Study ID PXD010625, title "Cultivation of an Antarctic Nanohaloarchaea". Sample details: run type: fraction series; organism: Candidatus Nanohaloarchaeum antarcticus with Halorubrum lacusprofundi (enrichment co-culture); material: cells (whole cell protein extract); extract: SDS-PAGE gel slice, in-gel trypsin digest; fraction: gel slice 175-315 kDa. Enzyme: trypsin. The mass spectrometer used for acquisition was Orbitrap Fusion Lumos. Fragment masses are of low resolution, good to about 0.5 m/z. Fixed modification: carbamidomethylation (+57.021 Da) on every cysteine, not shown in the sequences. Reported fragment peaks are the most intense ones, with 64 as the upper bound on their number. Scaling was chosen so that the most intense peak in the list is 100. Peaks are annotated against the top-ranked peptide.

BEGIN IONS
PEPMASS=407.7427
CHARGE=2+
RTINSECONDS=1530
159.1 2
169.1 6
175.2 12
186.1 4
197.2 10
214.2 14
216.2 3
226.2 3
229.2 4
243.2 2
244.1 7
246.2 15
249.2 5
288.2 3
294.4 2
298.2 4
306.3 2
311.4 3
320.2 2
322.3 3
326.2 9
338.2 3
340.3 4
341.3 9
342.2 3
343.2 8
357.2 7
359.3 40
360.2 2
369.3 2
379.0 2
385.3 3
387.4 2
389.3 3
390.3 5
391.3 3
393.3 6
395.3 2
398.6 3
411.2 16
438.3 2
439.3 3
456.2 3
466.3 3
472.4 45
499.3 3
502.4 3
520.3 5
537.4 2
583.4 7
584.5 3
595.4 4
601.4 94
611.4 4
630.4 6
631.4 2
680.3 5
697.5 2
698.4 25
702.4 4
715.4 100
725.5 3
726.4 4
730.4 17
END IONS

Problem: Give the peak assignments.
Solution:
mz,ion
175.2,y1 +R
246.2,y2 +A
359.3,y3 +I
472.4,y4 +L
601.4,y5 +E
715.4,y6 +N
214.2,b2 +VN
343.2,b3 +E
456.2,b4 +L
229.2,y2-NH3
341.3,y3-H2O
583.4,y5-H2O
697.5,y6-H2O
698.4,y6-NH3
197.2,b2-NH3
326.2,b3-NH3
438.3,b4-H2O
439.3,b4-NH3
186.1,a2
360.2,y3 M+1

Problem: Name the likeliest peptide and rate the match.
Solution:
1. VNELIAR (confidence 99%)

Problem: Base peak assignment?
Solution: m/z 715.4 represents y6, namely the last 6 residues (NELIAR), charge 1+.